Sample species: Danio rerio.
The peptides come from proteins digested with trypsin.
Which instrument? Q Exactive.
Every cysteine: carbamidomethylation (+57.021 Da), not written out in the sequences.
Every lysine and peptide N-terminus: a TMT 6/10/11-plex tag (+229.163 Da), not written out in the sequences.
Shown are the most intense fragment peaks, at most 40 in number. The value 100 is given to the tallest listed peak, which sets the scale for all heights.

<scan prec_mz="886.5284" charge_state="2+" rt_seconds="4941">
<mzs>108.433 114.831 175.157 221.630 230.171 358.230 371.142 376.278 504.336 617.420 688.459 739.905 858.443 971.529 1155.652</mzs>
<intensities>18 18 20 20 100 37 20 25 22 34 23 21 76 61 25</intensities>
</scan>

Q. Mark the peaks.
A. 376.278 y1+ | 504.336 y2+ | 617.420 y3+ | 688.459 y4+ | 358.230 b1+ | 858.443 b5+ | 971.529 b6+ | 1155.652 b8+ | 230.171 cleaved tag

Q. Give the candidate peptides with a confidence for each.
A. QLEEELLALQK
P(correct): 99%

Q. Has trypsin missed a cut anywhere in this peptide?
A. No missed cleavages.

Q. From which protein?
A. Tropomyosin 2 (beta) (tpm2, A0A0R4IM99), residues 38 to 48.

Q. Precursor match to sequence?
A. Error in ppm: -4.2 (calculated m/z 886.5321).